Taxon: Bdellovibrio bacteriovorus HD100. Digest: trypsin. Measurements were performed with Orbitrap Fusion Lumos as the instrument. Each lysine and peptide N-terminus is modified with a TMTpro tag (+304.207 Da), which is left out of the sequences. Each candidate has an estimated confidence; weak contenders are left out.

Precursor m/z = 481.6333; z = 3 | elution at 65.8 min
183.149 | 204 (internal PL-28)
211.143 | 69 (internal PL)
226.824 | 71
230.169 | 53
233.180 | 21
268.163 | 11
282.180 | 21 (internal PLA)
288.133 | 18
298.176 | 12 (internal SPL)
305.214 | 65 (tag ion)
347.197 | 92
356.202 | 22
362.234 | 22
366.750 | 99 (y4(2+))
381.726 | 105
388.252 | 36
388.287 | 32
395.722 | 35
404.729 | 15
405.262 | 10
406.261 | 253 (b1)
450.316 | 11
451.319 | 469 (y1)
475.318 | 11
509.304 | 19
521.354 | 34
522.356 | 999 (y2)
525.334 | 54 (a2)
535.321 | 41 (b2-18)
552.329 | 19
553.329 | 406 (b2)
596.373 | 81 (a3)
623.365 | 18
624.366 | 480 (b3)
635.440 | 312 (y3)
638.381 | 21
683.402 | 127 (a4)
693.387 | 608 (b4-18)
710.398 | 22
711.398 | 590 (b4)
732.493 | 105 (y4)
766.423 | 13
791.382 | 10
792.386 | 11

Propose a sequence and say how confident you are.
TFASPLAK, probability 0.99

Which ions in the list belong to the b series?
b1, b2, b3 and b4.

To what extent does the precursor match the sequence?
The expected m/z is 481.6336, making the error -0.6 ppm.

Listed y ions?
y1, y2, y3 and y4.

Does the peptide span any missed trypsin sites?
There are none.